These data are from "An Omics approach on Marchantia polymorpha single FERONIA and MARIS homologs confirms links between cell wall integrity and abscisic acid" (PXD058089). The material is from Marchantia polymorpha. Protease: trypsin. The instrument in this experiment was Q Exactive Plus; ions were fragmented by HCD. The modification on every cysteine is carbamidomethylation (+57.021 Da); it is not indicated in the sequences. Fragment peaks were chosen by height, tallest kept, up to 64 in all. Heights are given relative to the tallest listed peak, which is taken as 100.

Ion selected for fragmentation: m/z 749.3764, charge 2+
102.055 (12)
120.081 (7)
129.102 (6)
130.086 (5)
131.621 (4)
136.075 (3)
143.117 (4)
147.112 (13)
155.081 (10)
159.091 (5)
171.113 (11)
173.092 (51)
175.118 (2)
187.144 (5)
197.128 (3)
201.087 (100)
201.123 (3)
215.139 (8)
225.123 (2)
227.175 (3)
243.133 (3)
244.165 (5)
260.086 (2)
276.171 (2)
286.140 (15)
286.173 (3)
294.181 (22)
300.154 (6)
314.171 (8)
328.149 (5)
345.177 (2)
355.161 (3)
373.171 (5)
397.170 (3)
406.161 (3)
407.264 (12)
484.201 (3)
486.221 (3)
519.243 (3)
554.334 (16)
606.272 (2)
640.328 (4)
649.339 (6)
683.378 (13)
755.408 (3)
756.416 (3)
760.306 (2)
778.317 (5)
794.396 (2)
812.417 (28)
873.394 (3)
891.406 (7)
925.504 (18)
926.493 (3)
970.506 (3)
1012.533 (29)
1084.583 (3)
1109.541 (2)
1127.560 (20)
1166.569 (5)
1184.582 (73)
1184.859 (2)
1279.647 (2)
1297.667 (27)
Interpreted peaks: y1 +K (147.112); y2 +F (294.181); y3 +L (407.264); y4 +F (554.334); y5 +E (683.378); y6 +E (812.417); y7 +L (925.504); y8 +S (1012.533); y9 +D (1127.560); y10 +G (1184.582); y11 +L (1297.667); y11^2 (649.339); b2 +AE (201.087); b3 +L (314.171); b5 +GD (486.221); y1-18 (129.102); y1-17 (130.086); y2-18 (276.171); y9-18 (1109.541); y10-18 (1166.569); y11-18 (1279.647); y11-18^2 (640.328); a2 (173.092); a3 (286.173); int. LG-28 (143.117); int. LG (171.113); int. SL (201.123); int. EL-28 (215.139); int. EL-18 (225.123); int. EL (243.133); int. GDS (260.086); int. LGD (286.140); int. ELG (300.154); int. LGDS (373.171); int. EEF (406.161); int. LEEF (519.243); imm E (102.055); imm F (120.081)
Matches:
1. AELGDSLEEFLFK [high, 99%]
PTMs: none
Formula: C69H104N14O23
Monoisotopic mass: 1496.7399 Da
Bond coverage: 11 of 12
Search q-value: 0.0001
Source protein: Sedoheptulose-1,7-bisphosphatase, chloroplastic (AXG93_868s1570, A0A176VK27)
Organism: Marchantia polymorpha
Precursor neutral mass: 1496.738 Da
Order taken from the database: A1-E2